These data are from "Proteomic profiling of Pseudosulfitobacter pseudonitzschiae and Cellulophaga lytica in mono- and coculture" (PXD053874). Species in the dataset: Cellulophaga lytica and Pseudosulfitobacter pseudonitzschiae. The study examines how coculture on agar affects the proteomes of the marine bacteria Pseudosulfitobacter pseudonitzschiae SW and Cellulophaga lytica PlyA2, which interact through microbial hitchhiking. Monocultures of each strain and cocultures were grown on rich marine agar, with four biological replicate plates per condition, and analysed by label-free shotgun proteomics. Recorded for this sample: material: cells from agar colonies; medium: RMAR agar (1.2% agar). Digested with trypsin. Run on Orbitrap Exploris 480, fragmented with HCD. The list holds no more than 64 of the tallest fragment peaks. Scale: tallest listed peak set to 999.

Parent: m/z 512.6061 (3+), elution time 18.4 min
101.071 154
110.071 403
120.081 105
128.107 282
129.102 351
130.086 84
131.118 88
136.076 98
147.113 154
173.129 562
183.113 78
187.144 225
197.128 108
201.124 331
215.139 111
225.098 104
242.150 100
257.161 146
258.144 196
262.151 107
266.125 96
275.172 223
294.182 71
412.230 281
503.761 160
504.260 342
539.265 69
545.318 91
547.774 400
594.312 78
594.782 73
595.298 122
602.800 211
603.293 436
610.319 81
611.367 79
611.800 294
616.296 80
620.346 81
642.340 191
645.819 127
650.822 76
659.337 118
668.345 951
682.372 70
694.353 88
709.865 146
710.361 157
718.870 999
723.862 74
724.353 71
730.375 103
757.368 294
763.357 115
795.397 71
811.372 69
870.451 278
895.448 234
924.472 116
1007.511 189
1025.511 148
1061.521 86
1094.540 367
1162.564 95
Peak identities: y1 147.11, y2 275.17, y3 412.23, y5 642.34, y6 757.37, y7 870.45, y8 1007.51, y8++ 504.26, y9 1094.54, y9++ 547.77, y10++ 611.80, y11++ 668.35, y12++ 718.87, b2 201.12, b9 1025.51, y1-H2O 129.10, y1-NH3 130.09, y2-H2O 257.16, y2-NH3 258.14, y9-NH3++ 539.27, y10-H2O++ 602.80, y10-NH3++ 603.29, y11-H2O++ 659.34, y12-H2O++ 709.87, y12-NH3++ 710.36, b2-H2O 183.11, a2 173.13, TL-CO internal 187.14, TL-H2O internal 197.13, TL internal 215.14, SH internal 225.10, LQ internal 242.15, HQ internal 266.13, immonium Q 101.07, immonium H 110.07
Candidate sequences:
- VTLQSHLDMVHQK (0.99)
Mods: none; Formula: C66H110N20O20S; Theoretical neutral mass: 1534.7926 Da; Explained intensity: 76%; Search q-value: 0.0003; Protein: Cytosol non-specific dipeptidase (Celly_0270, F0RH67); Measured neutral mass: 1534.796 Da